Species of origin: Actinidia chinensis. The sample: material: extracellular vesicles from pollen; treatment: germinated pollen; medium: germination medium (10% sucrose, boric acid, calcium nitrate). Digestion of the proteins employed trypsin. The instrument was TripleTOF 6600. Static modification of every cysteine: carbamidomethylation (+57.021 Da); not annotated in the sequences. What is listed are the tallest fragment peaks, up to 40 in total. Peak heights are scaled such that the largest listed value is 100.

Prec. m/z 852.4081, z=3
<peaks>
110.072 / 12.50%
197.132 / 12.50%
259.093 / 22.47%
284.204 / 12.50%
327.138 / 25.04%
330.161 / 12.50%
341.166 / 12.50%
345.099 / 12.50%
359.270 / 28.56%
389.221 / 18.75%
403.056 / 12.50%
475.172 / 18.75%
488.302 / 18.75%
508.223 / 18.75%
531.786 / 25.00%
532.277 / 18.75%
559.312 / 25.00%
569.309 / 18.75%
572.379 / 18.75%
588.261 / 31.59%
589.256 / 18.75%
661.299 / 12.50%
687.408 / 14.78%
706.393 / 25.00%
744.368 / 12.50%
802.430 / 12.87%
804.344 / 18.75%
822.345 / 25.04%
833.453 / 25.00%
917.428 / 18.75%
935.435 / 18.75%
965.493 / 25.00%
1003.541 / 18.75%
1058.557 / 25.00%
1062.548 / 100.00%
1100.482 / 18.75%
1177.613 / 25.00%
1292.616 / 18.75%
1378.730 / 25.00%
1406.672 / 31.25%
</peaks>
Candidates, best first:
#1 ISEEEISFLTGGDDPYDDNVVLK - probable, 90%
PTMs: none
Error: +2.4 ppm
Matched intensity: 40%
Cleavages seen: 10 of 22
Precursor neutral mass: 2554.202 Da
Ion assignments: y9 1062.548, b5 588.261, y3 359.270, y9^2+ 531.786, y8 965.493, internal SEEE 475.172, y5 572.379, b8-18 917.428, b8 935.435, y11 1292.616, y6 687.408, y7 802.430, b3 330.161